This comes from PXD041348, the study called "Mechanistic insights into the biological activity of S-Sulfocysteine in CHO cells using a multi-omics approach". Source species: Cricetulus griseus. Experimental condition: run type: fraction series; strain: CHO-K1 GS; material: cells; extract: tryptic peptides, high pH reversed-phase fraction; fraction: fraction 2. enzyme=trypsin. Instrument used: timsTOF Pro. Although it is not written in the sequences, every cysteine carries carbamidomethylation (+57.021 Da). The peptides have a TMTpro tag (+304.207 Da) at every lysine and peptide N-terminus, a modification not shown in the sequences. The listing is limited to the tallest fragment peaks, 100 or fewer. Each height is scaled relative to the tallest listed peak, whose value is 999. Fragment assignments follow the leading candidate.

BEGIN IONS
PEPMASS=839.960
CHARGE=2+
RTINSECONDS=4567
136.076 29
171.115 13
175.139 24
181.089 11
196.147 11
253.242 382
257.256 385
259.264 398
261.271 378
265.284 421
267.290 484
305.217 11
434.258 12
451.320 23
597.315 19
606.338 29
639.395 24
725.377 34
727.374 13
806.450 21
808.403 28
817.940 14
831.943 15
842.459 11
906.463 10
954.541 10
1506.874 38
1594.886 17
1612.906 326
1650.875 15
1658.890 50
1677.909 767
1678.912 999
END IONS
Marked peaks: 136.076 imm(Y) | 434.258 b1 | 451.320 y1 | 597.315 b2 | 639.395 y3 | 725.377 b3 | 954.541 y6 | 1678.912 parent
Best candidate: EYQLSDSTK (confidence 90%)
Modified residues: only the fixed ones
Molecular formula: C61[13C]14H121N13[15N]4O25
Explained intensity: 23%
Bond coverage: 5 of 8
Measured neutral mass: 1677.905 Da